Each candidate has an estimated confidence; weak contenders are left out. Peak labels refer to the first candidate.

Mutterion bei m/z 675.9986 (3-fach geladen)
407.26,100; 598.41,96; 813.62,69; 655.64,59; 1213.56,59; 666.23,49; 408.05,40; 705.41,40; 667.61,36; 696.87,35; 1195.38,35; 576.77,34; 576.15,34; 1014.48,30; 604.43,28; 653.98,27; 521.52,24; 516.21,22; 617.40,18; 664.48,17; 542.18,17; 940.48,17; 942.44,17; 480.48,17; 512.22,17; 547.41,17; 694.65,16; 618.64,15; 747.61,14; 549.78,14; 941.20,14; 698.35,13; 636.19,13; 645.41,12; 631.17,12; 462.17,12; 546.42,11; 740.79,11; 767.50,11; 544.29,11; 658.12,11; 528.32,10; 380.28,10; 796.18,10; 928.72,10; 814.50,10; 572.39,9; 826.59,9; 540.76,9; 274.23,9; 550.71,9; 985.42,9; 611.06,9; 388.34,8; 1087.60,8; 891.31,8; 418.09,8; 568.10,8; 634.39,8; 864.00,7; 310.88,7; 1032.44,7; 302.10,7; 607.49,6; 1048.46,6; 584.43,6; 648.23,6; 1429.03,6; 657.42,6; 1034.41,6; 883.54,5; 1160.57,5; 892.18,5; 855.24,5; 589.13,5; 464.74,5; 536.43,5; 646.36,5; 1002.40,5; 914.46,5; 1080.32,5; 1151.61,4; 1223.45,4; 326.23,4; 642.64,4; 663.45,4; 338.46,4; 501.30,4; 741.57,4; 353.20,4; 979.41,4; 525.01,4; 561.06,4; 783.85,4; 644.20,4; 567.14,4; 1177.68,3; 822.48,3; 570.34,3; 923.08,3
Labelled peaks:
y5 546.42
y6 +A 617.40
y8 +PV 813.62
y8++ 407.26
y9++ +D 464.74
y11++ +TG 544.29
y16++ 864.00
y17++ +T 914.46
b5 516.21
b6 +F 663.45
b8 +YN 940.48
b9++ +T 521.52
b10++ +G 549.78
b11 +D 1213.56
b11++ 607.49
b12++ +P 655.64
b13++ +V 705.41
b14++ +A 740.79
y5-H2O 528.32
b6-H2O 645.41
b10-H2O++ 540.76
b11-H2O++ 598.41
b6-H2O 13C 646.36
y8 13C 814.50
Potential peptides:
* TPTSEFYNTGDPVAQSIAK (0.99)
Modified residues: none
Precursor mass error: +2.4 ppm
Share of listed intensity explained: 42%
Bond coverage: 11 of 18
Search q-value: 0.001
From protein: Uncharacterized protein (M408DRAFT_308414, A0A0C2WQJ8)
Location: 488-506
Neutral mass: 2024.974 Da
Residues whose order the peaks leave open: T1-P2, S4-E5, Y7-N8, Q15-K19

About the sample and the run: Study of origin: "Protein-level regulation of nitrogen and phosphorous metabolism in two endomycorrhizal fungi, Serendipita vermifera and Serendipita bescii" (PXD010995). The sample originates from Serendipita vermifera MAFF 305830. Recorded for this sample: method: 2D LC-MS/MS, LTQ Orbitrap. Proteins were cut into peptides with trypsin. Expect fragment mass errors of up to 0.5 m/z.